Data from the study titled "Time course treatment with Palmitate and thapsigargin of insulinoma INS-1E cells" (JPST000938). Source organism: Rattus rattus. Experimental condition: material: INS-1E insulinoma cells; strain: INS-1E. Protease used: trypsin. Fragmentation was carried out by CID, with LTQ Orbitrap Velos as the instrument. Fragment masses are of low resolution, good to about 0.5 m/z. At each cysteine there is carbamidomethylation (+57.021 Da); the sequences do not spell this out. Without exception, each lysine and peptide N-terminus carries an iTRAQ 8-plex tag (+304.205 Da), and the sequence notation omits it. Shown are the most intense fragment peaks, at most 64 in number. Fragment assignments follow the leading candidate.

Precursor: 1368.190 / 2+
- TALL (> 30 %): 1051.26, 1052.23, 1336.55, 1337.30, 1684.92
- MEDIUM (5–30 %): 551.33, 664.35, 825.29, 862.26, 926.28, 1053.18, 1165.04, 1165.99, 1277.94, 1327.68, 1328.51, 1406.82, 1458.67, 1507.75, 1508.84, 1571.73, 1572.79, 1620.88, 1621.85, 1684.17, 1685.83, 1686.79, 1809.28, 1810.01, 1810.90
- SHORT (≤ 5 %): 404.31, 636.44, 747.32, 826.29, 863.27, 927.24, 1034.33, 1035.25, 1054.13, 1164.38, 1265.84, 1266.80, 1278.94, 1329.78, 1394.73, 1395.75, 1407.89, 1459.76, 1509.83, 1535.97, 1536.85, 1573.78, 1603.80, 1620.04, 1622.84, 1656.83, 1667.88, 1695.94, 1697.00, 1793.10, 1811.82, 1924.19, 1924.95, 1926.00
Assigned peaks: 404.31 (b_1); 551.33 (b_2); 636.44 (a_3); 664.35 (b_3); 825.29 (y_6); 826.29 (y_6 13C); 1051.26 (y_8); 1329.78 (b_8); 1406.82 (y_11); 1407.89 (y_11 13C); 1458.67 (b_9); 1459.76 (b_9 13C); 1535.97 (y_12); 1536.85 (y_12 13C); 1571.73 (b_10); 1572.79 (b_10 13C); 1656.83 (a_11); 1667.88 (b_11-NH3); 1684.92 (b_11); 1685.83 (b_11 13C); 1695.94 (y_13); 1697.00 (y_13 13C); 1810.01 (y_14); 1810.90 (y_14 13C)
First choice: VFIM[+15.9949]DNCEELIPEYLNFIR - 99%
PTMs: oxidation on M4; Elemental formula: C117[13C]7H191N28[15N]O36S2; Calculated monoisotopic mass: 2734.3653 Da